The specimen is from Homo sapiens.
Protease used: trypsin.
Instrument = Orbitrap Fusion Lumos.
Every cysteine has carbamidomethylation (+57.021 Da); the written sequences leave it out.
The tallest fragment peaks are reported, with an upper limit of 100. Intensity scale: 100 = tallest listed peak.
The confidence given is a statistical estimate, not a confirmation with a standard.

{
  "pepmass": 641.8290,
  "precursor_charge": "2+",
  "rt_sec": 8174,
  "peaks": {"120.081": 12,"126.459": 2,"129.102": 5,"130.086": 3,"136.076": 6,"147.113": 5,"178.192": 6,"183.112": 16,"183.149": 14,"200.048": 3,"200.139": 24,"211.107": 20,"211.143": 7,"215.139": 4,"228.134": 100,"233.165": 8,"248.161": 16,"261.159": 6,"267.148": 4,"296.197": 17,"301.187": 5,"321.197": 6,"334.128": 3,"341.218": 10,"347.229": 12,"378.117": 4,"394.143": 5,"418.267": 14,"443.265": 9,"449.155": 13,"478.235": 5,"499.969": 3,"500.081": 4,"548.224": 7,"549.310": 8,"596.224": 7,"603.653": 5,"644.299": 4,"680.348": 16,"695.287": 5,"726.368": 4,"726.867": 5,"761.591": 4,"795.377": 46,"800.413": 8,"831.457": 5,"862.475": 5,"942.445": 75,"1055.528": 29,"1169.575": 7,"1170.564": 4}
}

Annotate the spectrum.
- 120.081: immonium F
- 129.102: y1-H2O
- 130.086: y1-NH3
- 147.113: y1
- 200.139: a2
- 211.107: b2-NH3
- 228.134: b2
- 233.165: internal IF-CO
- 248.161: y2
- 261.159: internal IF
- 334.128: internal MMA
- 341.218: b3
- 347.229: y3
- 378.117: internal DMM
- 394.143: internal FDM
- 418.267: y4
- 449.155: internal DMMA
- 549.310: y5
- 680.348: y6
- 795.377: y7
- 942.445: y8
- 1055.528: y9
- 1169.575: y10

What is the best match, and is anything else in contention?
* LNIFDMMAVTK (99%)

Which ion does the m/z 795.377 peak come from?
You are looking at y7 at m/z 795.377, which corresponds to the last 7 residues (DMMAVTK), charge 1+.

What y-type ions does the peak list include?
y1, y2, y3, y4, y5, y6, y7, y8, y9 and y10.

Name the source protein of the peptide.
Small ribosomal subunit protein mS31 (MRPS31, Q92665), residues 256 to 266.

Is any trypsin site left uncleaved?
None.